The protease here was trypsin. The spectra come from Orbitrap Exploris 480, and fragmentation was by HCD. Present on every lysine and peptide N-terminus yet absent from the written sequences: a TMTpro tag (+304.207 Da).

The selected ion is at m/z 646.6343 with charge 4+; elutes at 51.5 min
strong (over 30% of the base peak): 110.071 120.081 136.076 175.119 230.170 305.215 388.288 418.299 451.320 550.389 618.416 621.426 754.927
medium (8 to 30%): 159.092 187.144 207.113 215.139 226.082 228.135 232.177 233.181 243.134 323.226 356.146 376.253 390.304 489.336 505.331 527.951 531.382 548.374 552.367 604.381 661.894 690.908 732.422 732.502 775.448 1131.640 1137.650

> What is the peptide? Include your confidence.
LLEDKN(+0.98)GEVQNLAVK
Est. probability: 0.99

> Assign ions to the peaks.
  451.32 y1
  305.22 whole tag
  418.30 b1
  550.39 y2
  754.93 b8 2+
  621.43 y3
  604.38 b5 2+
  531.38 b2
  390.30 a1
  661.89 b6 2+
  775.45 b4

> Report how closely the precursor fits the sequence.
Theory gives m/z 646.6348; the error is then -0.8 ppm.

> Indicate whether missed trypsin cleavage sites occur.
It contains 1, located after K5.

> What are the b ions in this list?
b1, b2, b4, b5, b6 and b8.

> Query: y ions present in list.
y1, y2 and y3.